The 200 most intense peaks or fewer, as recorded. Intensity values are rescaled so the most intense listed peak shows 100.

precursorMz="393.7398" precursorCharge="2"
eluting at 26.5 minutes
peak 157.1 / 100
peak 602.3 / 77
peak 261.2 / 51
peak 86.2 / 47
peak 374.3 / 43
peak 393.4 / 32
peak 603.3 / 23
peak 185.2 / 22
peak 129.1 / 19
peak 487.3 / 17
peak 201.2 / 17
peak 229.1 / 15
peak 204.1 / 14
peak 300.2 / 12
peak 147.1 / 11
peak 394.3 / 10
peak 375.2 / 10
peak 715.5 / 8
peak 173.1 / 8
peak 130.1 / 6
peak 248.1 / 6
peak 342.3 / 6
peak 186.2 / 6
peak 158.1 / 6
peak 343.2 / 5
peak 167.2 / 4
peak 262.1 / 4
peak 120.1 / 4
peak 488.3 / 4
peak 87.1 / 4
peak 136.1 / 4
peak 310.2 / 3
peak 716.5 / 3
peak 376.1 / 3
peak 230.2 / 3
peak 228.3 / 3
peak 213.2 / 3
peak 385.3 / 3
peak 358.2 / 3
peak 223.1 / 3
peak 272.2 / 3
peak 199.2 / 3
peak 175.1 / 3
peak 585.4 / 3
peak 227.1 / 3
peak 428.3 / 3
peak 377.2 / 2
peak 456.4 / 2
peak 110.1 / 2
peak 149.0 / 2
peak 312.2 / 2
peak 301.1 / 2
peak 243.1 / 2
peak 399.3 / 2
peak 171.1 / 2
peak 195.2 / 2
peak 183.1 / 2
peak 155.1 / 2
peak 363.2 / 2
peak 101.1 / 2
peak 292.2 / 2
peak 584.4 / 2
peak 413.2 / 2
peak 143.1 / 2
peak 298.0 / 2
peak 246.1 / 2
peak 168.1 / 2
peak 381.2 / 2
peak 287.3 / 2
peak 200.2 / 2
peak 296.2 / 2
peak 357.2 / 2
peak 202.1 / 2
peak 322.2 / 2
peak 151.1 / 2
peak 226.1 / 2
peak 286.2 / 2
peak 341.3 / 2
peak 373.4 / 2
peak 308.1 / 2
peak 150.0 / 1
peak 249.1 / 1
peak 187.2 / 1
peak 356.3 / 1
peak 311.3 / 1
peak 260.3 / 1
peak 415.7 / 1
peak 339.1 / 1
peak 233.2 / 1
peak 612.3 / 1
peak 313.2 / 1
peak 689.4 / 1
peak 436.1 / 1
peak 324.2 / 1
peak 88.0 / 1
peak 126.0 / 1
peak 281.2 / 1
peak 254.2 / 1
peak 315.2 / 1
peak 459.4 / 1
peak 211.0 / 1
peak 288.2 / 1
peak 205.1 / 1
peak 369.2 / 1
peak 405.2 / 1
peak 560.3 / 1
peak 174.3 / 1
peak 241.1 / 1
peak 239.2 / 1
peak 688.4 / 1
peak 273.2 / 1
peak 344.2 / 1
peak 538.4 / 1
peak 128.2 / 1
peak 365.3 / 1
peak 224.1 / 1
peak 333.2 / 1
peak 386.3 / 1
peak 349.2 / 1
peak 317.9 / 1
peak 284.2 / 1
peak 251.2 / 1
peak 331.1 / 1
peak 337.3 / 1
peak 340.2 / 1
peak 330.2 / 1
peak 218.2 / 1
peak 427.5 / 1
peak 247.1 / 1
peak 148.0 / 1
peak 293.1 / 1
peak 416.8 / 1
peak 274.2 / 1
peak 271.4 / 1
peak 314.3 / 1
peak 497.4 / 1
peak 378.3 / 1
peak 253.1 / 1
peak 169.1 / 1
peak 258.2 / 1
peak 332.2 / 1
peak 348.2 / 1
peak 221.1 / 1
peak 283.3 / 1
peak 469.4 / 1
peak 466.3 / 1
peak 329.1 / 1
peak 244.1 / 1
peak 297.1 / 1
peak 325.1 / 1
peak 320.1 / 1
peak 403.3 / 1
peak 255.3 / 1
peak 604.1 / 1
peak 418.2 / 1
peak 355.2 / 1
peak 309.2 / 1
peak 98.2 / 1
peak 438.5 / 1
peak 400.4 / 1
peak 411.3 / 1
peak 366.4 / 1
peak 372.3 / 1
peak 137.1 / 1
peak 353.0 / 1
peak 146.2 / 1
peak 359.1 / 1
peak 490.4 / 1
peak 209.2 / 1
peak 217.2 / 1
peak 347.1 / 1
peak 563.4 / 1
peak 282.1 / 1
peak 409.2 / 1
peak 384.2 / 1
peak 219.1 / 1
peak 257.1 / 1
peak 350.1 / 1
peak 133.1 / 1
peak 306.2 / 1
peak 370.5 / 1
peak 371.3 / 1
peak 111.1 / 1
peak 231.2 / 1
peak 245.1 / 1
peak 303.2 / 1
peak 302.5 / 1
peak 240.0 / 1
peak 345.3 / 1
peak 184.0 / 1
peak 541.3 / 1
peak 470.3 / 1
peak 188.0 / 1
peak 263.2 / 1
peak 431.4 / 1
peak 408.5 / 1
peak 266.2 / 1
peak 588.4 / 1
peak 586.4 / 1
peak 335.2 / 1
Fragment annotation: y1 +K (147.1); y2 +G (204.1); y3 +G (261.2); y4 +L (374.3); y5 +I (487.3); y6 +D (602.3); y7 +L (715.5); b2 +AL (185.2); b3 +D (300.2); y1-18 (129.1); y3-18 (243.1); y6-17 (585.4); b2-18 (167.2); a2 (157.1); a3 (272.2); imm(L/I) (86.2); y4 13C (375.2); y5 13C (488.3); y6-17 13C (586.4); y6 13C (603.3); y7 13C (716.5)
Match: ALDILGGK
Confidence in the match: confident
Molecular formula: C35H63N9O11
Theoretical neutral mass: 785.4647 Da
Explained intensity: 57%
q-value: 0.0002
From protein: Ribosomal RNA small subunit methyltransferase G (rsmG, B8I2A8)
Residues: 190-197
Measured neutral mass: 785.465 Da
Order not fixed by the main ion series: none

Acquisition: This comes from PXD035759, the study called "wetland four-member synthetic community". Sample conditions: organism: Ruminiclostridium cellulolyticum + Desulfovibrio vulgaris + Methanospirillum hungatei + Methanosaeta concilii; strain: H10 + Hildenborough + JF-1 + GP6; material: cells (quad-culture cell pellet); medium: modified VM medium with 10 g/L cellulose. Digestion: trypsin. Instrument: LTQ Orbitrap Elite; fragmentation: HCD. Fragment m/z values are accurate only to about 0.5.